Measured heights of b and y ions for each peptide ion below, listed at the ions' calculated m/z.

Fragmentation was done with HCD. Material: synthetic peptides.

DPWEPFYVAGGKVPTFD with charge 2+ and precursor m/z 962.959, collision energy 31
213.0870	430 [b2]
281.1132	260 [y2]
382.1609	90 [y3]
399.1663	999 [b3]
479.2137	939 [y4]
528.2089	999 [b4]
578.2820	280 [y5]
625.2617	50 [b5]
699.3586	80 [y13^2]
706.3770	50 [y6]
763.3985	80 [y7]
772.3301	60 [b6]
820.4199	689 [y8]
856.9196	30 [y15^2]
891.4570	290 [y9]
935.3934	100 [b7]
990.5255	140 [y10]
1034.4618	90 [b8]
1105.4989	40 [b9]
1153.5887	80 [y11]
1300.6572	70 [y12]
1347.6368	30 [b12]
1397.7100	490 [y13]
1446.7052	80 [b13]
1526.7526	60 [y14]

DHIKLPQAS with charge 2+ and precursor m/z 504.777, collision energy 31
106.0499	410 [y1]
177.0870	180 [y2]
253.0931	999 [b2]
305.1456	40 [y3]
352.7081	80 [b6^2]
366.1772	320 [b3]
402.1983	430 [y4]
416.7374	290 [b7^2]
447.2638	120 [y8^2]
452.2560	410 [b8^2]
494.2722	100 [b4]
515.2824	110 [y5]
607.3562	230 [b5]
643.3774	200 [y6]
704.4090	30 [b6]
756.4614	240 [y7]
832.4676	110 [b7]

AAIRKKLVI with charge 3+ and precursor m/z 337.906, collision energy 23
132.1019	120 [y1]
143.0815	70 [b2]
231.1703	50 [y2]
334.7319	30 [b6^2]
378.7763	40 [y6^2]
391.2740	70 [b7^2]
435.3184	569 [y7^2]
440.8082	360 [b8^2]
470.8369	999 [y8^2]
668.4566	20 [b6]

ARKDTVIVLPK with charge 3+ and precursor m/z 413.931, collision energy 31
147.1128	100 [y1]
228.1455	20 [b2]
236.1373	50 [b4^2]
244.1656	999 [y2]
285.2047	40 [y5^2]
286.6612	40 [b5^2]
336.1954	70 [b6^2]
356.2405	40 [b3]
357.2496	250 [y3]
392.7374	80 [b7^2]
442.2716	60 [b8^2]
442.7762	30 [y8^2]
456.3181	230 [y4]
471.2674	120 [b4]
569.4021	230 [y5]
572.3151	110 [b5]
668.4705	20 [y6]
671.3835	170 [b6]
784.4676	50 [b7]
883.5359	30 [b8]
884.5452	20 [y8]

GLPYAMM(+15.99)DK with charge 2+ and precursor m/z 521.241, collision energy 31
147.1128	40 [y1]
171.1128	60 [b2]
262.1397	20 [y2]
409.1751	60 [y3]
436.1880	999 [y7^2]
540.2156	110 [y4]
611.2527	529 [y5]
774.3161	430 [y6]
871.3688	250 [y7]

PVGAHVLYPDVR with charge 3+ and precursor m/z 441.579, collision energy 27
175.1190	50 [y1]
197.1284	60 [b2]
231.6266	230 [b5^2]
243.6372	120 [y4^2]
274.1874	999 [y2]
281.1608	410 [b6^2]
337.7029	240 [b7^2]
389.2143	40 [y3]
419.2345	50 [b8^2]
462.2459	460 [b5]
486.2671	430 [y4]
499.7745	60 [y8^2]
525.2744	30 [b10^2]
561.3143	190 [b6]
563.8038	130 [y10^2]
613.3380	160 [y11^2]
649.3304	360 [y5]
674.3984	140 [b7]
762.4145	340 [y6]
837.4617	40 [b8]
861.4828	90 [y7]

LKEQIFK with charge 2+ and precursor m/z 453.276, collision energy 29
147.1128	230 [y1]
242.1863	110 [b2]
294.1812	270 [y2]
371.2289	30 [b3]
396.7343	509 [y6^2]
407.2653	100 [y3]
499.2875	80 [b4]
535.3239	100 [y4]
612.3715	50 [b5]
664.3665	999 [y5]
759.4399	40 [b6]
792.4614	380 [y6]

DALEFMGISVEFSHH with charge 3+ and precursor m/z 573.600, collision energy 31
156.0768	320 [y1]
187.0713	589 [b2]
293.1357	110 [y2]
300.1554	250 [b3]
378.1772	30 [y6^2]
380.1677	150 [y3]
421.6932	90 [y7^2]
429.1980	80 [b4]
478.2352	40 [y8^2]
506.7460	140 [y9^2]
527.2361	290 [y4]
572.2662	210 [y10^2]
576.2664	40 [b5]
645.8004	250 [y11^2]
656.2787	490 [y5]
710.3217	90 [y12^2]
755.3471	240 [y6]
764.3284	50 [b7]
766.8638	50 [y13^2]
842.3792	999 [y7]
955.4632	110 [y8]
1012.4847	490 [y9]
1143.5251	130 [y10]
1290.5936	40 [y11]

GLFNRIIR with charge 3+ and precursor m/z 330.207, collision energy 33
171.1128	50 [b2]
175.1190	310 [y1]
279.1977	30 [y4^2]
288.2030	140 [y2]
336.2192	180 [y5^2]
401.2871	140 [y3]
409.7534	999 [y6^2]
466.2954	20 [y7^2]

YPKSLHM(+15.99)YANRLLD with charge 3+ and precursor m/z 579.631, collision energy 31
134.0448	64 [y1]
247.1288	51 [y2]
261.1234	205 [b2]
363.7003	333 [b6^2]
389.2183	38 [b3]
437.2180	372 [b7^2]
476.2504	51 [b4]
506.2500	103 [y8^2]
516.3140	64 [y4]
518.7497	115 [b8^2]
554.2682	38 [b9^2]
574.7795	218 [y9^2]
589.3344	26 [b5]
611.2897	26 [b10^2]
630.3569	256 [y5]
674.8375	372 [y11^2]
701.3940	436 [y6]
726.3933	179 [b6]
738.8850	692 [y12^2]
745.8823	77 [b12^2]
787.4114	999 [y13^2]
864.4574	500 [y7]
1011.4928	141 [y8]
1148.5518	26 [y9]

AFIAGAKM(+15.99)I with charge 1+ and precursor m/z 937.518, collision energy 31
219.1128	599 [b2]
279.1373	450 [y2]
332.1969	749 [b3]
403.2340	260 [b4]
407.2323	999 [y3]
460.2554	609 [b5]
478.2694	250 [y4]
531.2925	979 [b6]
535.2908	539 [y5]
606.3279	529 [y6]
659.3875	260 [b7]
719.4120	180 [y7]
806.4229	350 [b8]

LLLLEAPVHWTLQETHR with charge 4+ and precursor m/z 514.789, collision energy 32
175.1190	110 [y1]
207.1164	30 [y3^2]
227.1754	999 [b2]
312.1779	60 [y2]
340.2595	100 [b3]
413.2256	140 [y3]
468.5775	70 [y11^3]
492.2565	80 [y12^3]
535.2707	20 [y13^3]
535.7725	50 [y8^2]
542.2681	190 [y4]
572.9654	60 [y14^3]
604.3020	420 [y9^2]
653.8362	50 [y10^2]
670.3267	210 [y5]
702.3625	769 [y11^2]
737.8811	759 [y12^2]
783.4108	150 [y6]
802.4024	919 [y13^2]
858.9445	519 [y14^2]
884.4584	310 [y7]
915.4865	40 [y15^2]
1070.5377	340 [y8]
1207.5967	100 [y9]

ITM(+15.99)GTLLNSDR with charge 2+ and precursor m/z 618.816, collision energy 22
175.1190	51 [y1]
215.1390	271 [b2]
290.1459	34 [y2]
362.1744	68 [b3]
377.1779	102 [y3]
419.1959	68 [b4]
491.2209	305 [y4]
511.7504	931 [y9^2]
520.2436	102 [b5]
562.2742	999 [y10^2]
604.3049	372 [y5]
633.3276	135 [b6]
717.3890	254 [y6]
746.4117	85 [b7]
818.4366	119 [y7]
860.4546	34 [b8]
875.4581	525 [y8]
1022.4935	356 [y9]
1123.5413	68 [y10]